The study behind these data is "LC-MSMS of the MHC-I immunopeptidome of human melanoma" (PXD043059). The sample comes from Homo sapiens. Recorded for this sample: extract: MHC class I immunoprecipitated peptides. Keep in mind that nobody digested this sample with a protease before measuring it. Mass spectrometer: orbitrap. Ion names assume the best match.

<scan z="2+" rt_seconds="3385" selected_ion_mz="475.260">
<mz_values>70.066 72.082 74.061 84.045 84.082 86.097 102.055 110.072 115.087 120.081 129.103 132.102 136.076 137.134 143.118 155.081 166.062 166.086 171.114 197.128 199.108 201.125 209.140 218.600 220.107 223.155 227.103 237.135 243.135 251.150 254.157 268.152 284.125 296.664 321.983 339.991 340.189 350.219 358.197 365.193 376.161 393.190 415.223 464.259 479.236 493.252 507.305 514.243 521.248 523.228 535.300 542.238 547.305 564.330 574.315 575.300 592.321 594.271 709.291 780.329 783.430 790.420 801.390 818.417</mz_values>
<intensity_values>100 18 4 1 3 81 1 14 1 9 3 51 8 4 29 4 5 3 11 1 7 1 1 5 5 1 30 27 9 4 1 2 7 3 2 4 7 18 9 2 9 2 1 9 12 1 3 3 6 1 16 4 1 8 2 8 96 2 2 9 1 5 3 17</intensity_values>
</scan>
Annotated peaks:
- 70.066: Imm-P
- 592.321: b6
- 86.097: Imm-L/I
- 132.102: y1
- 227.103: int(PE)
- 237.135: b2
- 350.219: b3
- 72.082: Imm-V
- 818.417: b8
- 535.300: b5
- 110.072: Imm-H
- 358.197: y3
- 464.259: b4
- 243.135: y2-H2O
- 564.330: a6
- 575.300: b6-NH3
- 340.189: y3-H2O
- 199.108: int(PE-CO)
- 284.125: int(GPE)
- 790.420: a8
- 155.081: int(GP)
- 251.150: int(HI)
- 801.390: b8-NH3
- 507.305: a5
- 296.664: b6++
- 268.152: b5++
- 365.193: int(HIN)
- 574.315: b6-H2O
- 209.140: a2
- 223.155: int(HI-CO)
- 102.055: Imm-E
- 84.045: Imm-E-H2O
- 415.223: y4
Rank 1: VHINAGPEI
Match probability: 99%
PTMs: none; Calculated monoisotopic mass: 948.5029 Da; Cleavages seen: 6 of 8; Order not shown by the fragments: V1-H2, P7-E8